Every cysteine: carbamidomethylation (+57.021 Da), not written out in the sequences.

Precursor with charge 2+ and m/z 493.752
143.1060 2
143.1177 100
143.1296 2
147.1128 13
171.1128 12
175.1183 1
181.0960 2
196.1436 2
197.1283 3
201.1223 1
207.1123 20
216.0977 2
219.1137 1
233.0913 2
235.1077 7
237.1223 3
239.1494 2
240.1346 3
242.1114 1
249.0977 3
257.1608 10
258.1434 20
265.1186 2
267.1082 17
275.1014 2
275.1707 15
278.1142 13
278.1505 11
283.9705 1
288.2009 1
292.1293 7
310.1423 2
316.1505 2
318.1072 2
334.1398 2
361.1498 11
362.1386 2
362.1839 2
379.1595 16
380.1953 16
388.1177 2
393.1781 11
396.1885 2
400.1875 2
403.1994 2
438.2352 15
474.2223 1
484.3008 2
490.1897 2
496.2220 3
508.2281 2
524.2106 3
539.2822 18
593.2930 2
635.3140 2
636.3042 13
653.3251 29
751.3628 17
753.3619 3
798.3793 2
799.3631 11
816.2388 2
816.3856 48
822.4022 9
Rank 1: GIYNTYQK 0.99
Modifications: none
Share of listed intensity explained: 69%
Cleavages seen: 6 of 7
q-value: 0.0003
From protein: Fumarate hydratase class I (B9G79_08370, A0A1Z3N817)
Precursor neutral mass: 985.489 Da
Matched peaks:
- y1, 147.1128
- y2, 275.1707
- y3, 438.2352
- y4, 539.2822
- y5, 653.3251
- y6, 816.3856
- b2, 171.1128
- y2-H2O, 257.1608
- y2-NH3, 258.1434
- y5-H2O, 635.3140
- y5-NH3, 636.3042
- y6-H2O, 798.3793
- y6-NH3, 799.3631
- y6-NH3++, 400.1875
- a2, 143.1177
- int(NT), 216.0977
- int(TY-CO), 237.1223
- int(TY), 265.1186
- int(YN), 278.1142
- int(YQ), 292.1293
- int(YNT-H2O), 361.1498
- int(YNT), 379.1595
- int(TYQ), 393.1781

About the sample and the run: The proteins were cleaved with trypsin. MS2 fragmentation method: HCD.